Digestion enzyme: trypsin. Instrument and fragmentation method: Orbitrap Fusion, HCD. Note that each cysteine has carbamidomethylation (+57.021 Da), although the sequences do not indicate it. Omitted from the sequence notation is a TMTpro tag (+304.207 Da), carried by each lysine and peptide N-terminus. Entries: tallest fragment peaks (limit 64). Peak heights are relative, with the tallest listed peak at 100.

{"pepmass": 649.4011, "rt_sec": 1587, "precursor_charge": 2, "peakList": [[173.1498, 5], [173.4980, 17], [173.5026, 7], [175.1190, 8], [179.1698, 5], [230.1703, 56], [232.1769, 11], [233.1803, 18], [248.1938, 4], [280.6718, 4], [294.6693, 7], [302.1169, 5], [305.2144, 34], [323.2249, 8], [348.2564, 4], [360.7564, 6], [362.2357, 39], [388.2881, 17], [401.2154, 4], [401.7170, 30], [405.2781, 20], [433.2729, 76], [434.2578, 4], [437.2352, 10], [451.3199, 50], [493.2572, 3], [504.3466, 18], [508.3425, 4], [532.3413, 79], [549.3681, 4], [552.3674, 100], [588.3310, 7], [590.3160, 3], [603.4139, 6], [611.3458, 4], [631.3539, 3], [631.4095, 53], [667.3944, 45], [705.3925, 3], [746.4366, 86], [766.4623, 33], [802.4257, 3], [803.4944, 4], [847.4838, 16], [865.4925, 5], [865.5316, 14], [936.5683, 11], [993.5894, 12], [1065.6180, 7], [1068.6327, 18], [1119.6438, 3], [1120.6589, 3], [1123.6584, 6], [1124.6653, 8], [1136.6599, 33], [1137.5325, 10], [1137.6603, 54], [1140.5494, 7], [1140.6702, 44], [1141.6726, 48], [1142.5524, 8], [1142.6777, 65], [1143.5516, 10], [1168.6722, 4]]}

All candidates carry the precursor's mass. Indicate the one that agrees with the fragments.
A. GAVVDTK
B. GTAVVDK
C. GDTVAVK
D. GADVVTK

Option A. Number of matched b and y ions: 12 for A, 4 for B, 5 for C and 8 for D.

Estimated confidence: 0.99
What each peak is:
y1 +K 451.3199
y2 +T 552.3674
y3 +D 667.3944
y4 +V 766.4623
y5 +V 865.5316
y6 +A 936.5683
b1 +G 362.2357
b2 +A 433.2729
b3 +V 532.3413
b4 +V 631.4095
b5 +D 746.4366
b6 +T 847.4838
a2 405.2781
a3 504.3466
a4 603.4139
intact tag 305.2144